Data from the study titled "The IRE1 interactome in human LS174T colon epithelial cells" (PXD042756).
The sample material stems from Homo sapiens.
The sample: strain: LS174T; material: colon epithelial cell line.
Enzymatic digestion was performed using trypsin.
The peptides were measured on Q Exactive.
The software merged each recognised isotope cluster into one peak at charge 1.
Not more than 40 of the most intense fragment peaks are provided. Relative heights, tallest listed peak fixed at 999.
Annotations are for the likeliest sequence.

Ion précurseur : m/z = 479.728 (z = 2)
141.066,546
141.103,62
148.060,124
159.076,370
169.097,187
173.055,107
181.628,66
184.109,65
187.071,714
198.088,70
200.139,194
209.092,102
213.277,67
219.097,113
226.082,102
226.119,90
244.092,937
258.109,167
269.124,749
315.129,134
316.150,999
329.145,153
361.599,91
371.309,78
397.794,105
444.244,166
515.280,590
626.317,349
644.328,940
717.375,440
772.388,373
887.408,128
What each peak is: PA-CO internal = 141.103, y1 = 148.060, a2 = 159.076, PA internal = 169.097, DG internal = 173.055, b2 = 187.071, AK internal = 200.139, y2 = 219.097, b3-H2O = 226.082, b3 = 244.092, GAE internal = 258.109, b4 = 315.129, y3 = 316.150, GAEA internal = 329.145, y4 = 444.244, y5 = 515.280, y6-H2O = 626.317, y6 = 644.328, y8 = 772.388, y9 = 887.408
Call: ADGAEAKPAE [0.99]
Modified residues: none
Elemental formula: C39H63N11O17
Explained intensity: 74%
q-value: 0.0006
From protein: Myosin-9 (MYH9, P35579)
Protein positions: 1951-1960
Stretches of unproven order: none